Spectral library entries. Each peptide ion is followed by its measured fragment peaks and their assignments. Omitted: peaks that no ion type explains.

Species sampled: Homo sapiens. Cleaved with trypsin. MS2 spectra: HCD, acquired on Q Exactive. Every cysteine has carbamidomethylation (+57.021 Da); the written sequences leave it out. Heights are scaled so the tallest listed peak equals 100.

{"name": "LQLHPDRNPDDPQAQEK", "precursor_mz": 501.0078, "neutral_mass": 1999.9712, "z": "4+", "mz_array": [475.26, 755.36, 700.37, 147.12, 651.32, 586.28, 593.81, 584.80, 242.15, 229.12, 746.84, 350.69, 276.16, 258.15, 549.59, 603.32], "intensity_array": [100, 97, 90, 90, 89, 85, 70, 56, 53, 51, 43, 42, 41, 33, 31, 30], "annotation": ["y4", "y13++", "y6", "y1", "b11++", "y5-NH3", "b10++", "b10-H2O++", "b2", "y4-H2O++", "y13-NH3++", "y6++", "y2", "y2-H2O", "y14+++", "y5"]}
Confidence: near certain, 99%

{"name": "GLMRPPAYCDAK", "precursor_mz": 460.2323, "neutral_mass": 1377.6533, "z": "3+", "mz_array": [143.12, 136.08, 604.79, 218.15, 129.10, 147.11, 130.09, 288.15, 171.11, 921.43, 104.05, 493.21, 539.27, 656.28, 201.13, 555.31, 278.16, 333.18, 439.14, 276.07, 723.41, 200.14], "intensity_array": [100, 61, 50, 34, 33, 24, 14, 14, 14, 14, 11, 11, 10, 9, 9, 8, 6, 6, 5, 4, 4, 4], "annotation": ["a2", "Y immonium", "y10++", "y2", "y1-H2O", "y1", "y1-NH3", "internal MR", "b2", "y8", "M immonium", "y4", "y9++", "y5", "y2-NH3", "b5", "b5++", "y3", "internal YCD", "internal CD", "b7", "y2-H2O"]}
Confidence: near certain, 99%